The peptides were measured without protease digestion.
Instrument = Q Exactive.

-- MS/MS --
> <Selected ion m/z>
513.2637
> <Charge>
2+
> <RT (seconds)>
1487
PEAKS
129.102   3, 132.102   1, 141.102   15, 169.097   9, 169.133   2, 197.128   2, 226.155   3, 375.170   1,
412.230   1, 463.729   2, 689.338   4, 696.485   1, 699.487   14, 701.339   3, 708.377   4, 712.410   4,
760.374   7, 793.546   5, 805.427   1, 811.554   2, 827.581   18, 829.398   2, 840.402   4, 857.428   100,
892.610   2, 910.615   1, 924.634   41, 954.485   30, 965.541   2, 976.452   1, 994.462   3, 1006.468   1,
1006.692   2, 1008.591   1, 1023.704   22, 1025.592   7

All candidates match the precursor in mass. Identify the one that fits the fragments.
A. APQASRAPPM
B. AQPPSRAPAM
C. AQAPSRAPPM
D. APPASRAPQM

D, peptide APPASRAPQM. The number of matched b and y ions is 3 for A, 3 for B, 1 for C and 6 for D.

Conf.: 99%
Assignments: 857.428 y8, 954.485 y9, 141.102 a2, 169.097 b2, 760.374 y7, 689.338 y6, 840.402 y8-17, 375.170 y3, 412.230 int(PASR)
Further peaks fit a co-eluting peptide: VPKGKRLIL (2+), giving 132.102 y1, 197.128 b2, 699.487 y6, 827.581 y7, 892.610 b8, 924.634 y8